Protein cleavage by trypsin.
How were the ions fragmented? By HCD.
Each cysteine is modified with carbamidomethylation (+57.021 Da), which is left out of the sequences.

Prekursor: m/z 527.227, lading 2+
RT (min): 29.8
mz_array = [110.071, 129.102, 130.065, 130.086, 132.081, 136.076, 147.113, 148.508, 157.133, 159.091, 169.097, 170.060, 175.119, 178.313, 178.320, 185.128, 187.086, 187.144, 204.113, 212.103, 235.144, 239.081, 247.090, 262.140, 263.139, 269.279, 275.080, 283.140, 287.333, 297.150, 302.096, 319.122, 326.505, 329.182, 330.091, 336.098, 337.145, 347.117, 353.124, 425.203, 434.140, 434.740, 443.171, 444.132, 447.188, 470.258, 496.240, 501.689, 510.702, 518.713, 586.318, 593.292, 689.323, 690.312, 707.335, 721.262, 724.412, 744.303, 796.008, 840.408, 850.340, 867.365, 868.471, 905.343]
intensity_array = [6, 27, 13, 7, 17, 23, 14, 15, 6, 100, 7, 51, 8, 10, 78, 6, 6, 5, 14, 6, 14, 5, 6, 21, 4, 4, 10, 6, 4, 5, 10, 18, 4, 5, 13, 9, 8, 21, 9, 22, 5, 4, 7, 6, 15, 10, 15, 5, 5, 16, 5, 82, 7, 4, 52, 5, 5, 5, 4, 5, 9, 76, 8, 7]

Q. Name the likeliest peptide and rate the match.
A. WCNPAYDK
Confidence: confident, 99%

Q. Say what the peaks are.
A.
  129.102 y1-H2O
  130.086 y1-NH3
  136.076 immonium Y
  147.113 y1
  159.091 immonium W
  169.097 int(PA)
  212.103 int(NP)
  262.140 y2
  275.080 int(CN)
  283.140 int(NPA)
  297.150 y5(2+)
  319.122 a2
  347.117 b2
  425.203 y3
  443.171 int(CNPA)
  444.132 b3-NH3
  447.188 int(PAYD)
  496.240 y4
  518.713 precursor-NH3(2+)
  593.292 y5
  689.323 y6-H2O
  690.312 y6-NH3
  707.335 y6
  850.340 y7-NH3
  867.365 y7

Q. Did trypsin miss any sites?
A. No.

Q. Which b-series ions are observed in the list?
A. b2.